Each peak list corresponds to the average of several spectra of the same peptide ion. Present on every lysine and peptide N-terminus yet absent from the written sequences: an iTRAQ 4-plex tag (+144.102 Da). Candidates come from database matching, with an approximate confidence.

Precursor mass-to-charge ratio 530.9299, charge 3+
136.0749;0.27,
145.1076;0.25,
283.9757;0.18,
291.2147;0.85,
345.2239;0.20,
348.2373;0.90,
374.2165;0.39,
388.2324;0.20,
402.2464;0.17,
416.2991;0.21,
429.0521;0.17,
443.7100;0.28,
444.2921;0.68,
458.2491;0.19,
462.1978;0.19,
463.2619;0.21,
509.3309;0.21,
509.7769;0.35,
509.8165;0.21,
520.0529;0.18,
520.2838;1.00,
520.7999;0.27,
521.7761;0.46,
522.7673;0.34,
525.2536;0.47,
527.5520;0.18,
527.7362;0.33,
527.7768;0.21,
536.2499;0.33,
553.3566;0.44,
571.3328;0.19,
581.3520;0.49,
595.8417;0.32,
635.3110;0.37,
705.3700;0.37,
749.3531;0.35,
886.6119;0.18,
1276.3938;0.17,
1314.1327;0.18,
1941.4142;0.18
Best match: IFDQGHNDGDGK
Assignment confidence: 0.99
Chemical formula: C62[13C]6H103N19[15N]2O23
Monoisotopic mass: 1589.7678 Da
Explained intensity: 43%
Order not shown by the fragments: I1-D3, Q4-G5
Ion assignments:
- y1 +K, 291.21
- y2 +G, 348.24
- y3 +D, 463.26
- y5 +DG, 635.31
- y6 +N, 749.35
- y7++ +H, 443.71
- b3 +IFD, 520.28
- b5 +QG, 705.37
- b8++ +HND, 536.25
- b8-NH3++, 527.74
- precursor-NH3+++, 525.25
- tag ion, 145.11

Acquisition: In terms of species, the sample is from Plasmodium falciparum. Fragment ions were generated by HCD.